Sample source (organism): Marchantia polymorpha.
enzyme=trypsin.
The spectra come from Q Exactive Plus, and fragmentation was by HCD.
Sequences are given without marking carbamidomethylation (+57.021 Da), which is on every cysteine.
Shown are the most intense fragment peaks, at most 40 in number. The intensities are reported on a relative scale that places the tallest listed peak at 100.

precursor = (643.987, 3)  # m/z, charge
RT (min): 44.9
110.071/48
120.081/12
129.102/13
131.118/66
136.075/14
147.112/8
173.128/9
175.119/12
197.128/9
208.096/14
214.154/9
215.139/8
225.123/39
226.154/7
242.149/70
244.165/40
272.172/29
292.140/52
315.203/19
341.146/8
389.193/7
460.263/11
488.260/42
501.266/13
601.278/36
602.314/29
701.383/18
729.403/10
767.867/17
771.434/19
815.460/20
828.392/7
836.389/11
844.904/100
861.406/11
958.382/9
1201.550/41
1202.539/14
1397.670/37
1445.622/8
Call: LQPGHPVPNECVTGEAPK
Reliability: 99%
Close rivals: none in contention
PTMs: only the fixed ones | Chemical formula: C83H132N24O27S | Matched intensity: 73% | Backbone bonds with an ion: 11 of 17 | Neutral mass: 1928.939 Da | Residues the ladder does not order: L1-Q2, P3-G4, P6-V7, P8-E10, G14-E15
Fragment ions: 110.071 is immonium H, 129.102 is y1-H2O, 147.112 is y1, 197.128 is PV internal, 214.154 is a2, 225.123 is b2-NH3, 226.154 is y2-H2O, 242.149 is b2, 244.165 is y2, 292.140 is PGH internal, 315.203 is y3, 341.146 is PNE internal, 389.193 is PGHP internal, 488.260 is PGHPV internal, 501.266 is y5, 601.278 is y11++, 602.314 is y6, 701.383 is y7, 729.403 is b7, 767.867 is y14++, 836.389 is y16-NH3++, 844.904 is y16++, 861.406 is y8, 1201.550 is y11, 1397.670 is y13